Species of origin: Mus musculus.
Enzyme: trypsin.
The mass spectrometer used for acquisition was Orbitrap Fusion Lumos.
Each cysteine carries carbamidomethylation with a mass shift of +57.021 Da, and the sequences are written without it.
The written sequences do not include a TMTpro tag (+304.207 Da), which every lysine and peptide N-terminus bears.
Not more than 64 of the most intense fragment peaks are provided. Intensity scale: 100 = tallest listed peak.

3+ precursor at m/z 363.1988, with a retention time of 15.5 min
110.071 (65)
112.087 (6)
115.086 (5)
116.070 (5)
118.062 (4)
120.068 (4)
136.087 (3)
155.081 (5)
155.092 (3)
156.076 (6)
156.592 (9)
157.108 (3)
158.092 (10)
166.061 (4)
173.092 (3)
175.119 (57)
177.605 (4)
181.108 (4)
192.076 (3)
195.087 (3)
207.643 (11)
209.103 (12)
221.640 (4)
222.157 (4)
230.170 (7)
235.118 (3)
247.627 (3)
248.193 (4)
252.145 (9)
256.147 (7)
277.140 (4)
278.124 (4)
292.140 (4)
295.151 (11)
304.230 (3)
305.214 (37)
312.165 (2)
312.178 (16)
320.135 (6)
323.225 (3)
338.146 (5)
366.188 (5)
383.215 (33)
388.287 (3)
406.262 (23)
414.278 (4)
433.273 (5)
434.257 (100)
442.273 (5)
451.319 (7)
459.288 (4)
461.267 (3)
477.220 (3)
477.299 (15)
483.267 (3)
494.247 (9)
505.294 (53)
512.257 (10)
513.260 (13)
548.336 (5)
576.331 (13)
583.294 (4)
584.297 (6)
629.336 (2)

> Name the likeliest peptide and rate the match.
EAAEAHR, very high

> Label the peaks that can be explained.
110.071 imm. H | 112.087 imm. R-NH3 | 156.592 y2²⁺ | 157.108 y1-H2O | 158.092 y1-NH3 | 175.119 y1 | 181.108 AH-CO internal | 209.103 AH internal | 247.627 y4-H2O²⁺ | 295.151 y2-NH3 | 305.214 cleaved tag | 312.178 y2 | 320.135 EAH-H2O internal | 338.146 EAH internal | 366.188 y3-NH3 | 383.215 y3 | 406.262 a1 | 434.257 b1 | 477.299 a2 | 494.247 y4-H2O | 505.294 b2 | 512.257 y4 | 548.336 a3 | 576.331 b3 | 583.294 y5